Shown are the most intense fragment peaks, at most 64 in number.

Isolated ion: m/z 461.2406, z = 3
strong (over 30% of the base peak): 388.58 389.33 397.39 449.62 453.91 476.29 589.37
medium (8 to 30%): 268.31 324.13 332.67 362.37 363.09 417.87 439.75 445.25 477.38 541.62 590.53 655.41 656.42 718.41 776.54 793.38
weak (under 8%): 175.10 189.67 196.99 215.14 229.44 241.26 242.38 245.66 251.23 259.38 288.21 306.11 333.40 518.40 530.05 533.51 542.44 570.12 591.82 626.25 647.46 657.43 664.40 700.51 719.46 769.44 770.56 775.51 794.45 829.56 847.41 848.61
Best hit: [Delta:H(2)C(2)]-KNHEEEISTLR (fair)
Fragment annotation:
y1: 175.10
y2: 288.21
y3: 389.33
y4: 476.29
y5: 589.37
y6: 718.41
y7: 847.41
b4^2+: 268.31
b5: 664.40
b5^2+: 332.67
b6: 793.38
b6^2+: 397.39
b7^2+: 453.91
b2-H2O: 251.23
a2: 241.26
b5-NH3^2+ or b5-H2O^2+: 324.13
y4 13C: 477.38
y5 13C: 590.53
y6 13C: 719.46
b6 13C: 794.45
y7 13C: 848.61

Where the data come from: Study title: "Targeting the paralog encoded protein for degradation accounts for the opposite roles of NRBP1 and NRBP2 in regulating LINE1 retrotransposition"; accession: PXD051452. The sample analysed here came from Homo sapiens. Sample conditions: strain: MCF-7; material: cells; extract: immunoprecipitate, in-gel trypsin digest. The digestion used trypsin. Low-resolution MS/MS; allow 0.5 m/z on fragment masses.